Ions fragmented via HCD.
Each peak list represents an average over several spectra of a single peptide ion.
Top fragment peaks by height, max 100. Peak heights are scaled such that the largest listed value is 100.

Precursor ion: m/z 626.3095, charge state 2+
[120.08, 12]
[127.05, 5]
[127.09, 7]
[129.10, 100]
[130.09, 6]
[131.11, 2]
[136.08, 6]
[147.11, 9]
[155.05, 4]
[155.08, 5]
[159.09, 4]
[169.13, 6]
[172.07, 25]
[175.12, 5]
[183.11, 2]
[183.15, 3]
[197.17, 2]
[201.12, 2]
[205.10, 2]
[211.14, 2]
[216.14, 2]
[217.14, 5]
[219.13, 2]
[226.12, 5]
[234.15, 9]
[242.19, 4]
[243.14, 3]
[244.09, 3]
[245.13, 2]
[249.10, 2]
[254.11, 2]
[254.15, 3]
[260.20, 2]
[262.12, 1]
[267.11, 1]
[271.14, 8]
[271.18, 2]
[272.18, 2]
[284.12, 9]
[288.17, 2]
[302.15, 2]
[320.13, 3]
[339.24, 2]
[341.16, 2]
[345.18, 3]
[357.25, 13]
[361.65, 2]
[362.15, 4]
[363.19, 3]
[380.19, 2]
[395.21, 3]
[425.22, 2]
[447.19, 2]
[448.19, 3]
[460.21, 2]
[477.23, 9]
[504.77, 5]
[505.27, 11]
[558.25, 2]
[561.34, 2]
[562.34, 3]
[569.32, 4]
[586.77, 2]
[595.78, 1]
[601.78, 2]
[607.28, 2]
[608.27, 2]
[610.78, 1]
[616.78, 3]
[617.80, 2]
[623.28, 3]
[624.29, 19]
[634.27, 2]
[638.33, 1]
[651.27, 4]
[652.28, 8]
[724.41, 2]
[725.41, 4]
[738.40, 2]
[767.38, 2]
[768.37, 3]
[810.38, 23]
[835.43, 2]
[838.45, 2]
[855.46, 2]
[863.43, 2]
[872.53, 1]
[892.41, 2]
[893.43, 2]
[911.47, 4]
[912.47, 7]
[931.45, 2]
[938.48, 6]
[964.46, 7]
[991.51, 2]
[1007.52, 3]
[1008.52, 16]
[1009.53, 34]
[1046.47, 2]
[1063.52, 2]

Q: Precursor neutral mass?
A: Take the m/z, subtract 1.00728, multiply what remains by 2, and you get 1250.604 Da.

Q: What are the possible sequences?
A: {"GNVK(carb)WFNESK": "99%"}

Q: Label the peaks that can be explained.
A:
147.11: y_1
234.15: y_2
363.19: y_3
477.23: y_4
624.29: y_5
810.38: y_6
172.07: b_2
271.14: b_3
129.10: y_1-H2O
130.09: y_1-NH3
216.14: y_2-H2O
345.18: y_3-H2O
460.21: y_4-NH3
607.28: y_5-NH3
964.46: y_7-NH3
1063.52: y_8-NH3
155.05: b_2-NH3
254.11: b_3-NH3
425.22: b_4-NH3
243.14: a_3
617.80: parent-NH3(2+)
448.19: int(WFN)
120.08: F immonium
159.09: W immonium

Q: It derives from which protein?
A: Cold shock-like protein CspE (cspE, P0A972), residues 6 to 15.

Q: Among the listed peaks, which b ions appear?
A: b2 and b3.